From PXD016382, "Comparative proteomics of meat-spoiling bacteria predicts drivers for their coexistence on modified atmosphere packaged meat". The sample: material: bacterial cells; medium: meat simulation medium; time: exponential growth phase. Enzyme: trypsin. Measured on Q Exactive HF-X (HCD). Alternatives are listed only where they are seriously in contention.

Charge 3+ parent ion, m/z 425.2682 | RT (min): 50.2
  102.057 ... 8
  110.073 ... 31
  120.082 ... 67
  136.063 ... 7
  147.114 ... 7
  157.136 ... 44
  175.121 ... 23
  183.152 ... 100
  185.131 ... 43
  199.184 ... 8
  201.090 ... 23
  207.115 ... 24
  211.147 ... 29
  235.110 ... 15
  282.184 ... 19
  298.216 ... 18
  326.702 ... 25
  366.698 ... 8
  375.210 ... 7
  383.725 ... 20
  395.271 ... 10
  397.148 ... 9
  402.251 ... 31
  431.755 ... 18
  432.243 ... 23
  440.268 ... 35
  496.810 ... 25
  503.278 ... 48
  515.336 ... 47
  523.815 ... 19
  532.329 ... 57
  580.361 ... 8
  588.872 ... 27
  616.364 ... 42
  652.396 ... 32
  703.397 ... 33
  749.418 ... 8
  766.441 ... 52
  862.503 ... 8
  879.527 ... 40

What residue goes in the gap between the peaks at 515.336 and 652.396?
For a gap of 137.060, the match is histidine (H), with residue mass 137.059.

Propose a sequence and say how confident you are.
{"PLAIINHLNLR": "confident, 99%"}

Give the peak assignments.
110.073,immonium H
157.136,int. LA-CO
175.121,y1
183.152,a2
185.131,int. LA
211.147,b2
282.184,b3
298.216,int. LAI
326.702,y5^2
375.210,y6-NH3^2
383.725,y6^2
395.271,b4
402.251,y3
431.755,y7-NH3^2
440.268,y7^2
496.810,y8^2
515.336,y4
523.815,y9-NH3^2
532.329,y9^2
580.361,y10-NH3^2
588.872,y10^2
652.396,y5
749.418,y6-NH3
766.441,y6
862.503,y7-NH3
879.527,y7

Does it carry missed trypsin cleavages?
No missed cleavages.

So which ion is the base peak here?
The ion a2 accounts for m/z 183.152: the first 2 residues (PL), charge 1+, minus CO.

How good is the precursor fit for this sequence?
Calc. m/z 425.2628, error +12.6 ppm.